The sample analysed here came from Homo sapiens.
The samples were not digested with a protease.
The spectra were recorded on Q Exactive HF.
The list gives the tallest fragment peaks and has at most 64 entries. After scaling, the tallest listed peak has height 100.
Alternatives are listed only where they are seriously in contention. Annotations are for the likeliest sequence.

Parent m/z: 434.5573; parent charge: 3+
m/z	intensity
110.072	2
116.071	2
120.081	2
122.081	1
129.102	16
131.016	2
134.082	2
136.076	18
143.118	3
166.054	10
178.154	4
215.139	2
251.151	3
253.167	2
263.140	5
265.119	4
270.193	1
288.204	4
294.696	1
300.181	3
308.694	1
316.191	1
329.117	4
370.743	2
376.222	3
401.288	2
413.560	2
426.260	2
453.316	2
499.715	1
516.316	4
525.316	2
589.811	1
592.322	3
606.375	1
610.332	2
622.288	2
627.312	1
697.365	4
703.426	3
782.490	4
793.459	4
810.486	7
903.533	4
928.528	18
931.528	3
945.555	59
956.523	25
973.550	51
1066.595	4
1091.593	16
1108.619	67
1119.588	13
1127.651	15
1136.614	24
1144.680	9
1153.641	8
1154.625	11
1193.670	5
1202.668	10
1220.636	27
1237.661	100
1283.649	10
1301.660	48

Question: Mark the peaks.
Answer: {"y1": 166.054, "y2": 329.117, "b4^2": 308.694, "b6": 810.486, "b7": 973.550, "b8": 1136.614, "y2-CH4SO": 265.119, "y5-CH4SO": 622.288, "b4-NH3^2": 300.181, "b6-NH3": 793.459, "b7-NH3": 956.523, "b8-NH3": 1119.588, "a6": 782.490, "a7": 945.555, "a8": 1108.619, "precursor": 1301.660, "imm. F": 120.081, "imm. Y": 136.076}

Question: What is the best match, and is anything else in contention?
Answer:
* RRRFPPYYM[Oxidation], 99%

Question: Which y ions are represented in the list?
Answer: y1 and y2.

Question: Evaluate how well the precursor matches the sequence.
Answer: From the calculated m/z, 434.5572, an error of +0.1 ppm follows.